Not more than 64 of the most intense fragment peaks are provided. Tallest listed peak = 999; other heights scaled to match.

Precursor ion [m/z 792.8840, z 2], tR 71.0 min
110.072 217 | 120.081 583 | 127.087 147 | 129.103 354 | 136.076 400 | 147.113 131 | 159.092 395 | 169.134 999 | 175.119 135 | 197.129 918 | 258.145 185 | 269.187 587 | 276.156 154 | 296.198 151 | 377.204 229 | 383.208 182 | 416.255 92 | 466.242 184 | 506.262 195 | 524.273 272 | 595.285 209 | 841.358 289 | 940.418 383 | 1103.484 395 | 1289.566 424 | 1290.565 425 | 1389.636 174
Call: VPVWYVMDEFGSR [very strong]
Modified residues: none; Elemental formula: C74H105N17O20S; Calculated mass: 1583.7442 Da; Intensity explained: 69%; Cleavages seen: 8 of 12; From protein: Tubulin tyrosine ligase like 12 (TTLL12, F6WRP1); Residues: 202-214; Order not shown by the fragments: V1-P2, M7-D8, F10-S12
Peak labels: 169.13 is a2; 197.13 is b2; 120.08 is immonium F; 1290.57 is y10 13C; 1289.57 is y10; 136.08 is immonium Y; 1103.48 is y9; 159.09 is immonium W; 940.42 is y8; 841.36 is y7; 595.29 is y5; 466.24 is y4; 383.21 is internal PVW; 296.20 is b3; 175.12 is y1

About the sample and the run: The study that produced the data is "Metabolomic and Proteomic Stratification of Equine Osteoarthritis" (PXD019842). Species of origin: Equus caballus. Digestion was done with trypsin. For these measurements the instrument was Q Exactive.